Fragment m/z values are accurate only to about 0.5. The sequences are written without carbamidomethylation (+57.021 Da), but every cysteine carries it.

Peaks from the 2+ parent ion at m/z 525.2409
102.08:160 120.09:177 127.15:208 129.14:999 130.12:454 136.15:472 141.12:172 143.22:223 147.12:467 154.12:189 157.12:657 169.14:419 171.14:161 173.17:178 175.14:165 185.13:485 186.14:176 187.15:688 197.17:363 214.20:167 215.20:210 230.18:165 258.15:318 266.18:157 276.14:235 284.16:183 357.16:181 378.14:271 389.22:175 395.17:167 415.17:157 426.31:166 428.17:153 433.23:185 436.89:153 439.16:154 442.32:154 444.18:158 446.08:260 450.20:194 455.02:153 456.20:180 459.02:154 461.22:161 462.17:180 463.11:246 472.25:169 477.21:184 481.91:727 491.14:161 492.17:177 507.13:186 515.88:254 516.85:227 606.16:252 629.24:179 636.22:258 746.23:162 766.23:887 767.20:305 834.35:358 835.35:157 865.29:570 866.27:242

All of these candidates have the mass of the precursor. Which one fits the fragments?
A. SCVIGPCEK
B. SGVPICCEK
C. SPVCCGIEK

C

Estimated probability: 0.99
Fragment annotation:
mz,ion
129.14,y1-18
147.12,y1
157.12,a2
185.13,b2
266.18,b3-18
276.14,y2
284.16,b3
389.22,y3
428.17,y4-18
433.23,y7^2
444.18,b4
446.08,y4
481.91,y8^2
606.16,y5
766.23,y6
767.20,y6 13C
865.29,y7
866.27,y7 13C